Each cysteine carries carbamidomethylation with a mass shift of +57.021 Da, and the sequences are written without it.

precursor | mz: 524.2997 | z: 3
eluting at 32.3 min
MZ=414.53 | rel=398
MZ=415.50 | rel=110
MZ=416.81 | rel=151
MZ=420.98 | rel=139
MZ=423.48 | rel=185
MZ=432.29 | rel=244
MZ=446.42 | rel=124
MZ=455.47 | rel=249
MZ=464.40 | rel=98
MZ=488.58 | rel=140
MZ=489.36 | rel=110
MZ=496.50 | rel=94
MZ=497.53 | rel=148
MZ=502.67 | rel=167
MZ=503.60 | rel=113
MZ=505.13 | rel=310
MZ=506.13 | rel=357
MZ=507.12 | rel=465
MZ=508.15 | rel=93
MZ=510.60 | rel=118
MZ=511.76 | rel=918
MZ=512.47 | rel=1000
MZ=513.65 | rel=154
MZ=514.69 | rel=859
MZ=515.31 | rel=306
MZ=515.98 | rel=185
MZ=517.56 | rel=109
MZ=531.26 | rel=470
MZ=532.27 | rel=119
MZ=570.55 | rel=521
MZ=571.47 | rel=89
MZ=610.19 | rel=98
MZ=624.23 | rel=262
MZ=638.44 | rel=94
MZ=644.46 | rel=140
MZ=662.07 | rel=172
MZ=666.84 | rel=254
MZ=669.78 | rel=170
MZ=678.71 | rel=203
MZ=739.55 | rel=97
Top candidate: SQLTPLVTSLVQER
Reliability: strong
PTMs: none | Theoretical neutral mass: 1569.8726 Da | Precursor mass error: +3.0 ppm | Bond coverage: 6 of 13 | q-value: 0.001 | Stretches of unproven order: S1-Q2, L3-V7, Q12-R14
Labelled peaks:
MZ=414.53 | rel=398 | annotation=unknown
MZ=415.50 | rel=110 | annotation=unknown
MZ=416.81 | rel=151 | annotation=y7^2+
MZ=420.98 | rel=139 | annotation=b8^2+
MZ=423.48 | rel=185 | annotation=unknown
MZ=432.29 | rel=244 | annotation=y3
MZ=446.42 | rel=124 | annotation=unknown
MZ=455.47 | rel=249 | annotation=unknown
MZ=464.40 | rel=98 | annotation=b9^2+
MZ=488.58 | rel=140 | annotation=unknown
MZ=489.36 | rel=110 | annotation=unknown
MZ=496.50 | rel=94 | annotation=unknown
MZ=497.53 | rel=148 | annotation=unknown
MZ=502.67 | rel=167 | annotation=unknown
MZ=503.60 | rel=113 | annotation=unknown
MZ=505.13 | rel=310 | annotation=unknown
MZ=506.13 | rel=357 | annotation=unknown
MZ=507.12 | rel=465 | annotation=unknown
MZ=508.15 | rel=93 | annotation=unknown
MZ=510.60 | rel=118 | annotation=unknown
MZ=511.76 | rel=918 | annotation=unknown
MZ=512.47 | rel=1000 | annotation=unknown
MZ=513.65 | rel=154 | annotation=unknown
MZ=514.69 | rel=859 | annotation=unknown
MZ=515.31 | rel=306 | annotation=unknown
MZ=515.98 | rel=185 | annotation=unknown
MZ=517.56 | rel=109 | annotation=unknown
MZ=531.26 | rel=470 | annotation=y4
MZ=532.27 | rel=119 | annotation=y4 isotope
MZ=570.55 | rel=521 | annotation=b11^2+
MZ=571.47 | rel=89 | annotation=unknown
MZ=610.19 | rel=98 | annotation=unknown
MZ=624.23 | rel=262 | annotation=unknown
MZ=638.44 | rel=94 | annotation=unknown
MZ=644.46 | rel=140 | annotation=y5
MZ=662.07 | rel=172 | annotation=unknown
MZ=666.84 | rel=254 | annotation=unknown
MZ=669.78 | rel=170 | annotation=unknown
MZ=678.71 | rel=203 | annotation=y12^2+
MZ=739.55 | rel=97 | annotation=b7

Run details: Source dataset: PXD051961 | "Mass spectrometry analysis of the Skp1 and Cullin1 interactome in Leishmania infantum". Sample origin: Leishmania infantum. Affinity purification–mass spectrometry was used to define the interactomes of the Cullin-1-RING ligase components SKP1 and CUL1 in Leishmania infantum promastigotes. Lines expressing endogenously tagged 3xmyc-mCherry::SKP1 or 3xmyc-mCherry::CUL1 (three replicates each) were immunoprecipitated with anti-myc beads and compared to the untagged parental Cas9 T7 line (two replicates) as a negative control. Promastigote NP-40 lysates (20 mg protein) immunoprecipitated with anti-myc beads, on-bead trypsin digestion, C18 StageTip desalting; EASY-nLC PicoFrit C18 65 min gradient, Orbitrap Velos DDA top20 CID; Proteome Discoverer/Sequest. The enzyme used for digestion was trypsin. Spectra were recorded on LTQ Orbitrap Velos using CID fragmentation. Expect fragment mass errors of up to 0.5 m/z.